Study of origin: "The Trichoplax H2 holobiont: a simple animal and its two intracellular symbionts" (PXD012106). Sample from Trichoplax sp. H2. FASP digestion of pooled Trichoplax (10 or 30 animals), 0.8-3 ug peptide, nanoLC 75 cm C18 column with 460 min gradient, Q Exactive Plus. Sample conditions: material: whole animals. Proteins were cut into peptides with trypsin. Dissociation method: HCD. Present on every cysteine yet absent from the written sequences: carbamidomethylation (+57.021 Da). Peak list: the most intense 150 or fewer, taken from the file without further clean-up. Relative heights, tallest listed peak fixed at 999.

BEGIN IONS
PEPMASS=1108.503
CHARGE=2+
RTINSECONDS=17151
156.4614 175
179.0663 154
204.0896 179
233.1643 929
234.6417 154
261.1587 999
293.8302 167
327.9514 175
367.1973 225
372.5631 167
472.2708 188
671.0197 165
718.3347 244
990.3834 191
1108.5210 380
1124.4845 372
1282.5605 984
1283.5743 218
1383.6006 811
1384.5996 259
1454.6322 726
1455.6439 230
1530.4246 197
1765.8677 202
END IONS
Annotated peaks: 261.1587 is b2, 1282.5605 is y12, 233.1643 is a2, 1383.6006 is y13, 1454.6322 is y14, 1124.4845 is y10, 1384.5996 is y13 iso1, 718.3347 is y6, 1455.6439 is y14 iso1, 367.1973 is y3, 1283.5743 is y12 iso1
Matches: {"FLIDDSAATGTGSDFSTYGYK": "very likely"}
Modifications: none
Formula: C99H142N22O36
Theoretical neutral mass: 2214.9957 Da
Backbone bonds with an ion: 7 of 20
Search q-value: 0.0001
Source protein: Aminopeptidase (TRIADDRAFT_36517, B3S7T8)
Location: 480-500